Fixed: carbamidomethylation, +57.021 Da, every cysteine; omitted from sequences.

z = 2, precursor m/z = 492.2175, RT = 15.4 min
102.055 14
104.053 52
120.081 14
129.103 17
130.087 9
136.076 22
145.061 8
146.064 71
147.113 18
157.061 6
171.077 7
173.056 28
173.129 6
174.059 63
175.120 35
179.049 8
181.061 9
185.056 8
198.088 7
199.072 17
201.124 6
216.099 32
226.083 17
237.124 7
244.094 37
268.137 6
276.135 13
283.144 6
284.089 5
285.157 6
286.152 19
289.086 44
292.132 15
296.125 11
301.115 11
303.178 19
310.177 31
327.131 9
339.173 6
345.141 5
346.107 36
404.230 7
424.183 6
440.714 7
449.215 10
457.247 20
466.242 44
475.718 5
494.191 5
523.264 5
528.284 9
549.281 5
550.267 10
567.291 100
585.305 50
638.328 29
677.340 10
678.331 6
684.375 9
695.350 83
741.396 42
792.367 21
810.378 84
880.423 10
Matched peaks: M immonium = 104.05; Y immonium = 136.08; internal-DG-CO = 145.06; a1 = 146.06; internal-DG = 173.06; b1 = 174.06; y1 = 175.12; internal-DGA = 244.09; y2-NH3 = 286.15; b2 = 289.09; internal-YQ = 292.13; y2 = 303.18; y6-H2O^2 = 339.17; internal-DGAT = 345.14; b3 = 346.11; y3-NH3 = 449.22; y3 = 466.24; y4-H2O = 549.28; y4-NH3 = 550.27; y4 = 567.29; y5 = 638.33; y6-H2O = 677.34; y6 = 695.35; y7-H2O = 792.37; y7 = 810.38
Assignment: (+42.01)-MDGATYQR
P(correct): 0.99
PTMs: acetylation on the N-terminus; Chemical formula: C40H62N12O15S; Calculated mass: 982.4178 Da; Precursor mass error: +2.7 ppm; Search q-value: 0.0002; Precursor neutral mass: 982.420 Da; Order taken from the database: none

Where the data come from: Sample organism: Arabidopsis thaliana. Conditions of this sample: strain: T87 cell line; material: cultured cells; genotype: stably expressing 3xFLAG-10xHis-NRPE1 and GFP; extract: anti-FLAG affinity purified Pol V complex; medium: JPL3 medium. Protease: trypsin. Run on Q Exactive, fragmented with HCD.